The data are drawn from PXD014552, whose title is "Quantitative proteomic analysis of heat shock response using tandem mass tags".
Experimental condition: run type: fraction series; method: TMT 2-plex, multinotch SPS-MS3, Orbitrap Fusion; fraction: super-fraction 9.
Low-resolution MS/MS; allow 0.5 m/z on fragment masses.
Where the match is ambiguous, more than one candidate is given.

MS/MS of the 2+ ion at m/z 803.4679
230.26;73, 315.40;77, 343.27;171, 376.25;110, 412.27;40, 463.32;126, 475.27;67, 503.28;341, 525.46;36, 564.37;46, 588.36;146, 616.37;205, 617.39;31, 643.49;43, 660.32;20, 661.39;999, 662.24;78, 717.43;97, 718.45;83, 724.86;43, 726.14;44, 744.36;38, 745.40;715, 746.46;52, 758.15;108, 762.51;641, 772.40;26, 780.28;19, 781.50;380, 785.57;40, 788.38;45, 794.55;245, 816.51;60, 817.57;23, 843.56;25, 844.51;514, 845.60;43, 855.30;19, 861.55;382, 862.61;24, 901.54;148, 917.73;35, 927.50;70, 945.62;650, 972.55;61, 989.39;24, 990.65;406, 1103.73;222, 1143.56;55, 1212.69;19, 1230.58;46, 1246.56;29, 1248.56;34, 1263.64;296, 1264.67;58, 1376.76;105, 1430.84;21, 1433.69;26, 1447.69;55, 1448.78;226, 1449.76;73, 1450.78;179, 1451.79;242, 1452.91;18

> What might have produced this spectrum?
[+229.1629]-LC[+57.0215]IEVTPTSK[+229.1629] (high)

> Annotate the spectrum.
- y1, 376.25
- y2, 463.32
- y3, 564.37
- y4, 661.39
- y5, 762.51
- y6, 861.55
- y7, 990.65
- y8, 1103.73
- y9, 1263.64
- b1, 343.27
- b2, 503.28
- b3, 616.37
- b4, 745.40
- b5, 844.51
- b6, 945.62
- b8, 1143.56
- b9, 1230.58
- y4-H2O, 643.49
- y5-H2O, 744.36
- y6-H2O, 843.56
- y7-H2O, 972.55
- b6-H2O, 927.50
- b9-H2O, 1212.69
- a1, 315.40
- a2, 475.27
- a3, 588.36
- a4, 717.43
- a5, 816.51
- precursor-H2O++, 794.55
- b3 13C, 617.39
- y4 13C, 662.24
- b4 13C, 746.46
- b5 13C, 845.60
- y6 13C, 862.61
- y9 13C, 1264.67